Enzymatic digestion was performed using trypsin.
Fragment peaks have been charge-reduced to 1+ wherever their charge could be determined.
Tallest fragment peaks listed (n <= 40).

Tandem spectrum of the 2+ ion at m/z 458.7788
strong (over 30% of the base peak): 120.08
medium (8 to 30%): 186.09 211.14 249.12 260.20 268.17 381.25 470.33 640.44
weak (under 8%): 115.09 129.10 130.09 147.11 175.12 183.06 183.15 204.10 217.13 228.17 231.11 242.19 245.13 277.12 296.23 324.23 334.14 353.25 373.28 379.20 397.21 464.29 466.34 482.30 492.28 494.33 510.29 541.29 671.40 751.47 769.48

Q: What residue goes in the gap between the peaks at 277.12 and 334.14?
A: A difference of 57.02 is observed; it matches glycine (G), residue mass 57.02.

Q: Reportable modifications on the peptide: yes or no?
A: No modifications to list.

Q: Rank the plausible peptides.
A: FEGLPLIK
Estimated confidence: firm
Lower-ranked matches: none close

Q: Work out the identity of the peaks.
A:
mz,ion
147.11,y1 +K
260.20,y2 +I
373.28,y3 +L
470.33,y4 +P
640.44,y6 +GL
769.48,y7 +E
277.12,b2 +FE
334.14,b3 +G
129.10,y1-H2O
130.09,y1-NH3
242.19,y2-H2O
751.47,y7-H2O
249.12,a2
183.15,LP-CO internal
211.14,LP internal
268.17,GLP internal
324.23,LPL internal
381.25,GLPL internal
397.21,EGLP internal
120.08,Imm-F

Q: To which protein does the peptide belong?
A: BolA-like protein K11H12.1 (LOC118268280, A0A9R0D3D5, Spodoptera frugiperda), residues 71 to 78 (shared; other genes: 1).

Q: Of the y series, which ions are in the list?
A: y1, y2, y3, y4, y6 and y7.

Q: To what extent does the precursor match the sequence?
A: The error is +0.1 ppm, given a calculated m/z of 458.7788.

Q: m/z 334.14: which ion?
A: Assignment for m/z 334.14: b3, i.e. the first 3 residues (FEG), charge 1+.